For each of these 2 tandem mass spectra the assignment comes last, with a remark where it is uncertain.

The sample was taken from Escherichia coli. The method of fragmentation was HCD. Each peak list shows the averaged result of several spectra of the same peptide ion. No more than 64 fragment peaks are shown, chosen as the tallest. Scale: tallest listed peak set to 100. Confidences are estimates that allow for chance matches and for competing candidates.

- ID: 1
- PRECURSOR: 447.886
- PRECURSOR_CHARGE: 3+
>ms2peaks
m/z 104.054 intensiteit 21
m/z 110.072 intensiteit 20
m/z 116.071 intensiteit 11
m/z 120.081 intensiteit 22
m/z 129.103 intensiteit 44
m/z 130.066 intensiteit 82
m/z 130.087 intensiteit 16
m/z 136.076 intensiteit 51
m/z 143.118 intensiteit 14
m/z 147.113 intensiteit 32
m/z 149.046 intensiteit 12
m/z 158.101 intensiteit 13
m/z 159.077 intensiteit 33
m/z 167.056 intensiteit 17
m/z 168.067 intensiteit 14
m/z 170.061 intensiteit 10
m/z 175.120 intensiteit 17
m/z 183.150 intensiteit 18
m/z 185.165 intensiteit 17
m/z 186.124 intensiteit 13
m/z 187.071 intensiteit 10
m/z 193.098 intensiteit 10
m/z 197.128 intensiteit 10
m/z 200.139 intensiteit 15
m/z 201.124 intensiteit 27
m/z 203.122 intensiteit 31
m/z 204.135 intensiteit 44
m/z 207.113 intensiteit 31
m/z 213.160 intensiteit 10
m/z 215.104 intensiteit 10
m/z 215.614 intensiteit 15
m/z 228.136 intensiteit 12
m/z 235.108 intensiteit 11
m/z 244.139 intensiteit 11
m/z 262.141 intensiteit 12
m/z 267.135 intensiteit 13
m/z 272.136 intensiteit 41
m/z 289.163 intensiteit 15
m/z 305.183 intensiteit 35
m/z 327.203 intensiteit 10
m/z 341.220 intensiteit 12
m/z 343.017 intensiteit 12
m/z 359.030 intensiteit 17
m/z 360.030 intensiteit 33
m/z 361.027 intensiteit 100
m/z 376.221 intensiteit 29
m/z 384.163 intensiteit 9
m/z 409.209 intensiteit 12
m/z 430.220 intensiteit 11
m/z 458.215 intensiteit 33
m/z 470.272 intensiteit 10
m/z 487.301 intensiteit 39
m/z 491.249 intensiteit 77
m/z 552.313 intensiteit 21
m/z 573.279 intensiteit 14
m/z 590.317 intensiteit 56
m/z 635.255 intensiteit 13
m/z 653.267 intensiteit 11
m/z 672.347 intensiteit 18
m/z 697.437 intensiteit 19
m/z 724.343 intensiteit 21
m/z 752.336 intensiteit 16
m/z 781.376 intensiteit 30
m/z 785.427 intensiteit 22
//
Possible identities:
  RDWY(+31.99)VVDATGK [99%]
Cleavages seen: 9 of 10
Taxon: Escherichia coli
Residues whose order the peaks leave open: R1-D2
Labelled peaks:
491.249 → y5
590.317 → y6
136.076 → imm. Y
129.103 → y1-H2O
204.135 → y2
272.136 → b2
305.183 → y3
458.215 → b3
147.113 → y1
376.221 → y4
724.343 → a5
130.087 → y1-NH3
752.336 → b5
635.255 → b4-H2O
186.124 → y2-H2O
653.267 → b4
430.220 → a3
244.139 → a2

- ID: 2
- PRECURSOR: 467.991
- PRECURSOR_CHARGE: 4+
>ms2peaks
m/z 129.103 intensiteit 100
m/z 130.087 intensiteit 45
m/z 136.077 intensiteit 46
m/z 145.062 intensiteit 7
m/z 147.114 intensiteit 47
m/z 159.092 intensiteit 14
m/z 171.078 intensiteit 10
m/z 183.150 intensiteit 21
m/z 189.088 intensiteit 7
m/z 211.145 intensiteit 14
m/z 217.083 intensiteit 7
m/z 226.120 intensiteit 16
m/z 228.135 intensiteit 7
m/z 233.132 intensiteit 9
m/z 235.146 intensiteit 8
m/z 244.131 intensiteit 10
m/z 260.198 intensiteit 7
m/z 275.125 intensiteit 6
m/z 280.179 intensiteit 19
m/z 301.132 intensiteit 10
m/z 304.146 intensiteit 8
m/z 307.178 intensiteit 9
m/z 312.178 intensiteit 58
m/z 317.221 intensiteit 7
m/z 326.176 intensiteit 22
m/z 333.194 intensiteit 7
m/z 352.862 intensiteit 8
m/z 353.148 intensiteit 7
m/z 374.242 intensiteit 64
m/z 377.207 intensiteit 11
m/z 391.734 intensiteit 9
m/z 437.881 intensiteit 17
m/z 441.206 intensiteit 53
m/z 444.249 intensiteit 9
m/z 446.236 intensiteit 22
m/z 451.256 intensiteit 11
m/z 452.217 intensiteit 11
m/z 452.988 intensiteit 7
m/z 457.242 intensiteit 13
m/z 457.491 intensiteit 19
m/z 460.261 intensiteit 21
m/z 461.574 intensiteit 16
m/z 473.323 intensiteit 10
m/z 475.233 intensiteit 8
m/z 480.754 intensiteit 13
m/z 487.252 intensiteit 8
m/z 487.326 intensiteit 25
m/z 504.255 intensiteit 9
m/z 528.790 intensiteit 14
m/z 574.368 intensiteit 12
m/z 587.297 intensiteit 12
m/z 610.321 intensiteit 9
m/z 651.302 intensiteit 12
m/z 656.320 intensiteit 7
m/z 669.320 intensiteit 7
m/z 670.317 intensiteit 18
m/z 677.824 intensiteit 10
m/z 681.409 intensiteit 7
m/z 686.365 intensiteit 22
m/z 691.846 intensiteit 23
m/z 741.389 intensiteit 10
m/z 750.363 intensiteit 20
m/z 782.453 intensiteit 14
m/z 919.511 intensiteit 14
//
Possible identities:
  (+43.01)-TDKVYYHHTGHIGGIK [70%]
  TDK(+43.01)VYYHHTGHIGGIK [25%]
Too few site-determining ions to place the modification firmly.
Taxon: Escherichia coli
Labelled peaks (first sequence):
129.103 → y1-H2O
374.242 → y4
147.114 → y1
136.077 → imm. Y
130.087 → y1-NH3
487.326 → y5
691.846 → y12 2+
460.261 → y9 2+
461.574 → y12 3+
919.511 → y9
528.790 → y10 2+
782.453 → y8
451.256 → y9-H2O 2+
244.131 → b4 2+
741.389 → y13 2+
610.321 → y11 2+
307.178 → y9 3+
391.734 → y8 2+
352.862 → y10 3+
487.252 → b4
228.135 → int(IGG)
317.221 → y3
145.062 → b1
681.409 → y7
260.198 → y2